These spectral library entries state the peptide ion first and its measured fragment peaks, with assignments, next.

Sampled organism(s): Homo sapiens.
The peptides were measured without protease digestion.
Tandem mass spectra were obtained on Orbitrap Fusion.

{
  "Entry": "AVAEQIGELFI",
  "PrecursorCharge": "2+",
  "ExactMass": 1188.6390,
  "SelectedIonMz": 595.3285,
  "msms": [[86.094,188,"Imm-L/I"],[120.081,683,"Imm-F"],[132.102,206,"y1"],[143.118,96,"a2"],[171.113,87,"b2"],[173.479,77],[187.071,54,"int(GE)"],[201.087,71,"int(AE)"],[233.165,72],[240.097,56,"int(EQ-H2O)"],[242.150,82,"b3"],[258.109,48,"int(EQ)"],[279.171,353,"y2"],[286.009,39],[299.062,87],[300.156,102,"int(VAE)"],[325.162,98],[325.198,52],[329.146,60,"int(AEQ)"],[355.070,270],[371.191,65,"b4"],[392.255,70,"y3"],[447.223,46,"int(GELF)"],[477.183,66],[499.251,107,"b5"],[553.146,55],[569.011,88],[573.006,55],[578.319,155,"y5"],[612.336,286,"b6"],[691.403,66,"y6"],[713.129,370],[749.148,44],[798.400,368,"b8"],[812.409,39],[819.467,49,"y7"],[911.484,944,"b9"],[1058.551,999,"b10"],[1171.651,179],[1189.648,240,"prec"]]
}
Posterior probability: 99%

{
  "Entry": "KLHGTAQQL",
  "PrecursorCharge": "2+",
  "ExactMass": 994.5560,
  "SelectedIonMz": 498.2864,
  "msms": [[84.042,38],[84.081,39,"Imm-K-NH3"],[86.096,28,"Imm-L/I"],[101.071,26,"Imm-Q"],[110.071,22,"Imm-H"],[129.102,39],[132.102,15,"y1"],[195.088,13],[197.129,15],[242.150,24,"y2-H2O"],[243.134,34,"y2-NH3"],[360.197,11,"b7-NH3^2"],[361.235,12,"b3-H2O"],[368.709,21,"b7^2"],[379.245,19,"b3"],[424.226,15,"b8-NH3^2"],[489.279,11,"prec-H2O^2"],[495.231,10],[501.293,13],[608.352,18,"b6"],[736.409,56,"b7"],[753.436,25],[754.382,16,"y7"],[864.466,88,"b8"],[978.541,52],[995.563,999,"prec"]]
}
Posterior probability: 99%

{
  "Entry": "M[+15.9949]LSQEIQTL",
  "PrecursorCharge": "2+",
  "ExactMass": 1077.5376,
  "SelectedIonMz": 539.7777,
  "msms": [[84.044,93,"Imm-E-H2O"],[86.096,279,"Imm-L/I"],[101.071,81,"Imm-Q"],[132.102,131,"y1"],[169.134,66],[187.144,28],[197.129,34,"b2-CH4SO"],[215.139,44,"y2-H2O"],[216.098,56,"int(SQ)"],[233.132,150,"a2"],[233.150,361,"y2"],[261.127,107,"b2"],[325.187,29],[326.172,51],[343.198,77,"y3-H2O"],[345.141,70,"int(SQE)"],[348.159,40,"b3"],[361.209,84,"y3"],[362.175,46],[423.188,37],[458.218,27],[476.218,56,"b4"],[587.250,30,"b5-H2O"],[605.261,285,"b5"],[654.346,40,"b6-CH4SO"],[690.349,55,"a6"],[700.334,43,"b6-H2O"],[718.345,365,"b6"],[782.404,24,"b7-CH4SO"],[800.415,54,"y7-H2O"],[828.393,28,"b7-H2O"],[829.383,29,"b7-NH3"],[846.403,525,"b7"],[901.445,24],[929.440,102,"b8-H2O"],[930.431,25,"b8-NH3"],[947.450,455,"b8"],[996.536,40],[1042.513,117],[1060.536,999]]
}
Posterior probability: 99%

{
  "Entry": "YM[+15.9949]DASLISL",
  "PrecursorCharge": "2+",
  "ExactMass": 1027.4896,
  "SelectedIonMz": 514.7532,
  "msms": [[86.096,999,"Imm-L/I"],[113.060,84],[132.102,424,"y1"],[137.060,84],[149.059,79],[151.039,183],[167.070,127],[173.128,203],[173.485,158],[174.055,96],[177.054,216],[187.144,91],[201.123,155,"y2-H2O"],[219.134,952,"y2"],[230.081,114],[239.153,89],[263.070,101,"int(M[+15.9949]D)"],[271.097,68],[271.143,142],[273.112,94],[301.107,80],[334.107,59,"int(M[+15.9949]DA)"],[398.649,70],[403.128,63],[405.687,89],[426.133,151,"b3"],[449.205,152],[455.659,92],[491.201,59],[497.171,166,"b4"],[633.288,93,"b6-CH4SO"],[679.278,118,"b6-H2O"],[697.287,236,"b6"],[784.404,129],[792.361,96,"b7-H2O"],[803.462,209],[810.370,656,"b7"],[879.393,120,"b8-H2O"],[897.402,165,"b8"],[1027.389,647]]
}
Posterior probability: 99%